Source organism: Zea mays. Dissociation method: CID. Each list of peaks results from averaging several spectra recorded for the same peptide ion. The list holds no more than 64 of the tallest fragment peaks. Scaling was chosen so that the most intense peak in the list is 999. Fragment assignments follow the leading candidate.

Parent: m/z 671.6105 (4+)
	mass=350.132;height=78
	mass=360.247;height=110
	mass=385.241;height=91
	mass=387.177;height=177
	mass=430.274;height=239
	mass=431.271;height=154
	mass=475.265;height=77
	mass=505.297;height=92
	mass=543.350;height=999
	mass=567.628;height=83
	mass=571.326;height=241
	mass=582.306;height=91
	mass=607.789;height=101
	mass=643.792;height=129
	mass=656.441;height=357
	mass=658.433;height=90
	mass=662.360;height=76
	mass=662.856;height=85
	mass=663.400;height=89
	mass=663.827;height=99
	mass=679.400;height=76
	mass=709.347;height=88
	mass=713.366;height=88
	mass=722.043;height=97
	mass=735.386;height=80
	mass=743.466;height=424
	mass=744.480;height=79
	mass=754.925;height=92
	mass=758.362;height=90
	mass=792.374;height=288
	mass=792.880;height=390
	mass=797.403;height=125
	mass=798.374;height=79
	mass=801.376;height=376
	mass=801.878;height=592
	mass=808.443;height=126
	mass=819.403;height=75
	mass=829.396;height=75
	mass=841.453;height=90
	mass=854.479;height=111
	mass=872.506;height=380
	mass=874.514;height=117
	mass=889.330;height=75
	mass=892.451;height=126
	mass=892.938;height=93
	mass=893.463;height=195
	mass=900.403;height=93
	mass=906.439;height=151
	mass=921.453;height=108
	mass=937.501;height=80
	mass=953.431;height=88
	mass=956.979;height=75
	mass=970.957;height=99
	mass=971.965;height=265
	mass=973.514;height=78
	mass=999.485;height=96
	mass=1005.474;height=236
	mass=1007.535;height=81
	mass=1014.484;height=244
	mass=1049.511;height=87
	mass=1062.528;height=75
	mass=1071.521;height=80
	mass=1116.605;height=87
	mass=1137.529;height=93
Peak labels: 430.27 -> y4+, 543.35 -> y5+ +I, 656.44 -> y6+ +I, 743.47 -> y7+ +S, 872.51 -> y8+ +E, 387.18 -> b4+, 900.40 -> b8+, 999.49 -> b9+ +V, 709.35 -> b13++, 801.38 -> b15++ +PS, 906.44 -> b17++ +PL, 970.96 -> b18++ +E, 1014.48 -> b19++ +S, 854.48 -> y8-H2O+, 792.37 -> b15-H2O++, 792.88 -> b15-NH3++, 1005.47 -> b19-H2O++, 1062.53 -> b20-NH3++, 385.24 -> internal SIIA, 744.48 -> y7+ isotope, 801.88 -> b15++ isotope
Ranked matches:
- ADLSVYHNVHPPSPSPLESIIALAR (90%)
Modifications: none; Elemental formula: C121H191N33O36; Calculated mass: 2682.4129 Da; Intensity explained: 56%; Bonds covered: 10 of 24